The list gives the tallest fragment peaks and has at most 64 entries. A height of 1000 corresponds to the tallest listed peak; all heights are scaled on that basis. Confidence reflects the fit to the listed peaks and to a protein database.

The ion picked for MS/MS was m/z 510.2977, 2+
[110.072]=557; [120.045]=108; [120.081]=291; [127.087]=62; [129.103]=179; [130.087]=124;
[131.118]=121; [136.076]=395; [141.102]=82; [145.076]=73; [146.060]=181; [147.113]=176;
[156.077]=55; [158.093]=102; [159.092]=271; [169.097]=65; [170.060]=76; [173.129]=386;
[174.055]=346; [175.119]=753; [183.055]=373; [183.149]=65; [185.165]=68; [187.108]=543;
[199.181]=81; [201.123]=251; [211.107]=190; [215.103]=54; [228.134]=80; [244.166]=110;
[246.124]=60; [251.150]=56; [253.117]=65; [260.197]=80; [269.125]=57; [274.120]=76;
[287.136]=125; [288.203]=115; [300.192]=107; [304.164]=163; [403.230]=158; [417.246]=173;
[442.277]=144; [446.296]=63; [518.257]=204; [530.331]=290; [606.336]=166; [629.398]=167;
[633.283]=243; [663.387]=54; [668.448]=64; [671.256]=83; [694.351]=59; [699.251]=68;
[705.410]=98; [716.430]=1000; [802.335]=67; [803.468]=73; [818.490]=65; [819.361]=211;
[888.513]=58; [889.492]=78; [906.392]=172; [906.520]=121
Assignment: IW(+3.99)SVLIER (prob. 0.90)
Mods: oxidation to kynurenine on W2
Molecular formula: C47H78N12O13
Share of listed intensity explained: 29%
Cleavages seen: 6 of 7
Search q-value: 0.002
Neutral mass: 1018.581 Da
Residues whose order the peaks leave open: I1-W2
Annotation: 716.43 is b6; 175.12 is y1; 530.33 is y4; 159.09 is imm(W); 417.25 is y3; 629.40 is y5; 304.16 is b2; 287.14 is y2-NH3; 300.19 is int. SVL; 158.09 is y1-NH3

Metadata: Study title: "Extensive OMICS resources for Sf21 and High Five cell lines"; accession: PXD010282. The study's record names Spodoptera frugiperda and Trichoplusia ni. Sample details: strain: Sf21; material: cells; extract: tryptic peptides, high pH reversed-phase prefractionated; method: MaxQuant Andromeda peak list, HCD FTMS. Proteins were proteolysed with trypsin. The software merged each recognised isotope cluster into one peak at charge 1.